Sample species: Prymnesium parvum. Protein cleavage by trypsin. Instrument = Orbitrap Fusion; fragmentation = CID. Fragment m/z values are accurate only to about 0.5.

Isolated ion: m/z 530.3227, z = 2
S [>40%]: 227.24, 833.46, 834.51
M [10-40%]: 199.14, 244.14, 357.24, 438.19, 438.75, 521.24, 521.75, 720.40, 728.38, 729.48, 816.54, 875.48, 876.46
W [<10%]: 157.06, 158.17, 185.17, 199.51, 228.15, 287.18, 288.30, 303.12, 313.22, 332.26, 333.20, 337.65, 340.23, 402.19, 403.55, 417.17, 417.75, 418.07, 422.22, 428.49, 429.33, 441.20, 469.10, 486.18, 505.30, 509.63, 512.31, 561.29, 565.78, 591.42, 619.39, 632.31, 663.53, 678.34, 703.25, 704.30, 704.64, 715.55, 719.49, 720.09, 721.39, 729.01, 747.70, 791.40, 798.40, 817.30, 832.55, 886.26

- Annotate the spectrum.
  833.46 [y7] | 227.24 [b2] | 834.51 [y7 M+1] | 199.14 [a2] | 720.40 [y6] | 521.24 [p-H2O++] | 244.14 [y2] | 816.54 [b7] | 357.24 [y3] | 417.17 [y7++] | 591.42 [y5] | 632.31 [b5] | 721.39 [y6 M+1] | 798.40 [b7-H2O]

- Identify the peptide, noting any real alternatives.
  LILEYALPK
Reliability: 0.99
Could also be: none close